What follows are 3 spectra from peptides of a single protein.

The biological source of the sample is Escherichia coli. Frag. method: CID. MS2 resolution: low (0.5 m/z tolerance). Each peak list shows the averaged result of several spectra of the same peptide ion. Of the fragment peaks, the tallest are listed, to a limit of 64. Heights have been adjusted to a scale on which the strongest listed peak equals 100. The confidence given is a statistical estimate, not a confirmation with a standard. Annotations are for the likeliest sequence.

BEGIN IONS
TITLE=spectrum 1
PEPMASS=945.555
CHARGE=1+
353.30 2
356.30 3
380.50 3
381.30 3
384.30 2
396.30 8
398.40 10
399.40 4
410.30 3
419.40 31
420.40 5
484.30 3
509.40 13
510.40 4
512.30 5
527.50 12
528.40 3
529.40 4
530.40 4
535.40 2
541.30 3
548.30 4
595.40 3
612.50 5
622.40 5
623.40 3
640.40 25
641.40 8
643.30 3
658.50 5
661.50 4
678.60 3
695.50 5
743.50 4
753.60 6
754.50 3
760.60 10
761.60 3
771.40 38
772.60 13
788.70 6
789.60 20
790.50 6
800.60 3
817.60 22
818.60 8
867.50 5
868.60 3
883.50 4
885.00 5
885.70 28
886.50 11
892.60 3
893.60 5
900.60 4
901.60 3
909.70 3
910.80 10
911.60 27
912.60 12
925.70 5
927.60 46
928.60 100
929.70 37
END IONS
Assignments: 419.40 y3, 760.60 y6, 817.60 y7, 398.40 b4, 527.50 b5, 640.40 b6, 771.40 b7, 509.40 b5-18, 927.60 parent-18, 928.60 parent-17, 420.40 y3 isotope, 510.40 b5-18 isotope, 528.40 b5 isotope, 641.40 b6 isotope, 761.60 y6 isotope, 772.60 b7 isotope, 818.60 y7 isotope
Possible peptides: {"KGVIELMR": 0.99}

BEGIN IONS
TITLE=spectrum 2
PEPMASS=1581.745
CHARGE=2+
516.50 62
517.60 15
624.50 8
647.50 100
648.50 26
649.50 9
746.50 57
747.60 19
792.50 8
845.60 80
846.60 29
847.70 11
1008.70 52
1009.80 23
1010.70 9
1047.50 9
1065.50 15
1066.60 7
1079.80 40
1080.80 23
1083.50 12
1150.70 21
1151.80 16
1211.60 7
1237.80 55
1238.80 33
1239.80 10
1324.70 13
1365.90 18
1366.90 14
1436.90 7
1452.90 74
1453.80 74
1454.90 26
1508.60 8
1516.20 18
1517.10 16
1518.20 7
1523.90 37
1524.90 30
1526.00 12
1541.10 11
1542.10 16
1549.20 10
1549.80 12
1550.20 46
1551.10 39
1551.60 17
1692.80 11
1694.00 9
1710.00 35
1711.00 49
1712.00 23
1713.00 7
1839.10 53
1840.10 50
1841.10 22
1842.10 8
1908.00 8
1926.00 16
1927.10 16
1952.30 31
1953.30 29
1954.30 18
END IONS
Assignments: 516.50 y4, 647.50 y5, 746.50 y6, 845.60 y7, 1008.70 y8, 1079.80 y9, 1150.70 y10, 1237.80 y11, 1365.90 y12, 1452.90 y13, 1523.90 y14, 1710.00 y16, 1839.10 y17, 1952.30 y18, 1508.60 y28^2+, 624.50 b5, 1083.50 b10, 1211.60 b11, 1324.70 b12, 1711.00 b16, 1926.00 b18, 792.50 b7-18, 1065.50 b10-18, 1436.90 b13-17, 1692.80 b16-18, 1908.00 b18-18, 517.60 y4 isotope, 648.50 y5 isotope, 747.60 y6 isotope, 846.60 y7 isotope, 1009.80 y8 isotope, 1080.80 y9 isotope, 1151.80 y10 isotope, 1238.80 y11 isotope, 1366.90 y12 isotope, 1524.90 y14 isotope, 1694.00 b16-18 isotope, 1712.00 b16 isotope, 1840.10 y17 isotope, 1927.10 b18 isotope, 1953.30 y18 isotope
Possible peptides: {"M[Oxidation]M[Oxidation]LTDSVSSVQIEDAASQSAAYVVMPMRL": 0.99}

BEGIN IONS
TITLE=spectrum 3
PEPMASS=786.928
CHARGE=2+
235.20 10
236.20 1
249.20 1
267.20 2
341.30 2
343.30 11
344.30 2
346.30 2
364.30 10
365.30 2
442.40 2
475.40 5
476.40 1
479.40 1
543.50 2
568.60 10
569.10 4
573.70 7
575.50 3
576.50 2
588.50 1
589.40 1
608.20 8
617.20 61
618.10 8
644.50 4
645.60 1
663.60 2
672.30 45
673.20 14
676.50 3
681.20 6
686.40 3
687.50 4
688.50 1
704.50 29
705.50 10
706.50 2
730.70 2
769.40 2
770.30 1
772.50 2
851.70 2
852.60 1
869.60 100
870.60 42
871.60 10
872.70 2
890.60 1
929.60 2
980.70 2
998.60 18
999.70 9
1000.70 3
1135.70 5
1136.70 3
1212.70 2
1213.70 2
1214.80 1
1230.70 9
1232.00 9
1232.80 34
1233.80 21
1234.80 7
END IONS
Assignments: 343.30 y3, 442.40 y4, 543.50 y5, 644.50 y6, 869.60 y9, 998.60 y10, 1135.70 y11, 568.60 y11^2+, 1232.80 y12, 617.20 y12^2+, 681.20 y13^2+, 730.70 y14^2+, 341.30 b3, 575.50 b5, 704.50 b6, 929.60 b9, 1230.70 b12, 686.40 b6-18, 687.50 b6-17, 1212.70 b12-18, 676.50 a6, 645.60 y6 isotope, 688.50 b6-17 isotope, 705.50 b6 isotope, 870.60 y9 isotope, 999.70 y10 isotope, 1136.70 y11 isotope, 1233.80 y12 isotope
Possible peptides: {"LVQPHEPGATTVPAR": 0.99}

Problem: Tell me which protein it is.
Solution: Beta sliding clamp (dnaN, P0A988).

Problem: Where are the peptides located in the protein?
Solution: LVQPHEPGATTVPAR (59-73), KGVIELMR (198-205), MMLTDSVSSVQIEDAASQSAAYVVMPMRL (338-366).

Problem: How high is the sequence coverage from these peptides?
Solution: Together they cover 52 out of 366 residues (14%).